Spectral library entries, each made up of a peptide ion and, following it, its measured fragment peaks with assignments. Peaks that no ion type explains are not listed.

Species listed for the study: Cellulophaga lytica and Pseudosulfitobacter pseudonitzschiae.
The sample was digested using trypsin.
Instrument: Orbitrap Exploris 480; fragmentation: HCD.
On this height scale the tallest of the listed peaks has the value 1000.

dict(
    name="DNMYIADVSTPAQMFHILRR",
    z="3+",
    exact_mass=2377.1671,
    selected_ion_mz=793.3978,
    peakList=[(1251.677, 35, "y10-NH3"), (1075.061, 80, "y18²⁺"), (1009.538, 406, "y17²⁺"), (928.005, 696, "y16²⁺"), (919.499, 34, "y16-NH3²⁺"), (871.464, 1000, "y15²⁺"), (862.951, 50, "y15-NH3²⁺"), (862.461, 30, "y15-H2O²⁺"), (835.944, 366, "y14²⁺"), (827.434, 27, "y14-NH3²⁺"), (778.430, 449, "y13²⁺"), (728.895, 222, "y12²⁺"), (685.381, 50, "y11²⁺"), (637.263, 36, "b5"), (634.856, 64, "y10²⁺"), (626.341, 33, "y10-NH3²⁺"), (524.181, 130, "b4"), (507.155, 53, "b4-NH3"), (496.185, 40, "a4"), (361.118, 382, "b3"), (344.091, 50, "b3-NH3"), (333.123, 62, "a3"), (295.112, 32, "int MY"), (267.116, 40, "int MY-CO"), (230.077, 587, "b2"), (213.050, 36, "b2-NH3"), (212.067, 40, "b2-H2O"), (202.082, 41, "a2"), (175.119, 68, "y1"), (136.076, 69, "immonium Y"), (120.081, 28, "immonium F"), (104.053, 54, "immonium M")]
)
Conf.: 0.99

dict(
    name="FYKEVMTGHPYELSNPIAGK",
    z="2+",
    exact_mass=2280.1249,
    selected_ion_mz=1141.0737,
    peakList=[(1796.836, 187, "b15"), (1614.807, 161, "y15"), (1382.709, 236, "y13"), (1325.671, 141, "y12"), (1188.626, 1000, "y11"), (1132.559, 332, "prec-NH3²⁺"), (1132.067, 203, "prec-H2O²⁺"), (1093.513, 797, "b9"), (1065.515, 258, "a9"), (1040.008, 305, "b18²⁺+i"), (1039.509, 188, "b18²⁺"), (1004.493, 185, "b17²⁺+i"), (1003.984, 134, "b17²⁺"), (986.504, 296, "y18²⁺+i"), (986.005, 193, "y18²⁺"), (947.450, 242, "b16²⁺"), (899.424, 464, "b7"), (898.921, 301, "b15²⁺"), (798.383, 246, "b6"), (686.389, 161, "y7"), (667.345, 343, "b5"), (599.352, 143, "y6"), (568.275, 305, "b4"), (485.309, 783, "y5"), (283.146, 126, "a2"), (275.172, 473, "y3"), (204.134, 158, "y2"), (129.102, 400, "y1-H2O")]
)
Conf.: 0.99